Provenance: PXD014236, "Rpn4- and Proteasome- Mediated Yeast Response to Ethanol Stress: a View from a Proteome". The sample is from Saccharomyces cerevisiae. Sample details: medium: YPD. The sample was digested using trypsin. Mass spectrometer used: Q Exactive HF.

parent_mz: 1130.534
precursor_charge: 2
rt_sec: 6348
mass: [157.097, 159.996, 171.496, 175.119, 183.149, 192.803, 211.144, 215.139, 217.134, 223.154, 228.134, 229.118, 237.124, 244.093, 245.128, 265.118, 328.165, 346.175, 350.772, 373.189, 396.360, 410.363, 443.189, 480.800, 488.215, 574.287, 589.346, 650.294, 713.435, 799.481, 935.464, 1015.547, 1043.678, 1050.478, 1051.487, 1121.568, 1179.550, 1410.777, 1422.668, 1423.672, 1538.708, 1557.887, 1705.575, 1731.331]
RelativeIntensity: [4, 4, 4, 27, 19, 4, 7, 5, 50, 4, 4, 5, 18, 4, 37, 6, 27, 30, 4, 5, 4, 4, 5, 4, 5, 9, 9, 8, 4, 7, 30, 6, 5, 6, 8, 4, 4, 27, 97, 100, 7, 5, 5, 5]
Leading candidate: TYPFTLDPFQDTAISC(cam)IDR (fairly high, 90%)
Elemental formula: C101H150N24O33S
Monoisotopic mass: 2259.0518 Da
Explained intensity: 58%
Cleavages seen: 6 of 18
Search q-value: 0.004
Protein's organism: Saccharomyces cerevisiae
Measured neutral mass: 2259.053 Da
Assigned peaks: 175.119: y1 | 237.124: a2 | 265.118: b2 | 328.165: int PFT-H2O | 346.175: int PFT | 373.189: int PFQ | 488.215: int DPFQ | 574.287: int PFTLD | 650.294: y5 | 935.464: b8 | 1050.478: y9 | 1422.668: y12 | 1423.672: y12 M+1